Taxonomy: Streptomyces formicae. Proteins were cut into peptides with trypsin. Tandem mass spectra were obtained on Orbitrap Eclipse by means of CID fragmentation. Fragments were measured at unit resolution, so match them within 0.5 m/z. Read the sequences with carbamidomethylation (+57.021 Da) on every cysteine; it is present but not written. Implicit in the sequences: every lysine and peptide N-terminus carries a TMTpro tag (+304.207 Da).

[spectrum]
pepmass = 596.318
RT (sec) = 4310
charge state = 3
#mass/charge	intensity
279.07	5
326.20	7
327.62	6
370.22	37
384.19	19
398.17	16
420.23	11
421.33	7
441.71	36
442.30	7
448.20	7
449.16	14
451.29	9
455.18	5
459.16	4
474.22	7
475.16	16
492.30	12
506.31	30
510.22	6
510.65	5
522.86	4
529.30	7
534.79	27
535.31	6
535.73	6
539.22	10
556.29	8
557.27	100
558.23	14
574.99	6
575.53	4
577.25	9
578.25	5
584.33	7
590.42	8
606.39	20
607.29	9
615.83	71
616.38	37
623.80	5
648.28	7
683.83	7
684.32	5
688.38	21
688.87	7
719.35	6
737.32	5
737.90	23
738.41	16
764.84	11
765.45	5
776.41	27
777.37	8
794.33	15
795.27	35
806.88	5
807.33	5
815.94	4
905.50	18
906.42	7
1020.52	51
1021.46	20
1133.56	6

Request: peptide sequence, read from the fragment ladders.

The precursor is at m/z 596.318, its charge is 3+, and its neutral mass is 1785.932 Da.

y series | from C-terminus | start H2O + H+ (19.018):
y(n) 492.30: +473.28 = a gap of unknown composition
y(n) 606.39: +114.09 = N
y(n) 719.35: +112.96 = L/I
y(n) 776.41: +57.06 = G
y(n) 905.50: +129.09 = E
y(n) 1020.52: +115.02 = D
y(n) 1133.56: +113.04 = L/I
Step from the final y ion to the whole peptide (MH+): 653.38 = maybe W + Y, after taking off the terminal +304.21; order not shown

b ions in order from the N-terminus, measured from a proton (1.007):
b1 420.23: +419.22 = D with the terminal +304.21
b2 557.27: +137.04 = H

Given the precursor mass, the b ion at 557.27 and the y ion at 1133.56 break bonds that are 97.12 apart: P

What the steps support is DHPLDEGLN<gap 473.28>; they leave the rest open. Each L may be isoleucine.

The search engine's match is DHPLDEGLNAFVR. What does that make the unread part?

AFVR weighs 473.275, for the gap of 473.28.
Peptide mass: 1785.933 Da (calculated).

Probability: 99%
Annotation:
ion	m/z
y4	492.30
y5	606.39
y6	719.35
y7	776.41
y8	905.50
y9	1020.52
y10	1133.56
y11++	615.83
b1	420.23
b2	557.27
b4++	384.19
b5++	441.71
b6++	506.31
b7++	534.79
b9++	648.28
b10++	683.83
b12++	806.88
b2-H2O	539.22
a2	529.30
p-H2O+++	590.42
b2 M+1	558.23
y5 M+1	607.29
y7 M+1	777.37
y8 M+1	906.42
y9 M+1	1021.46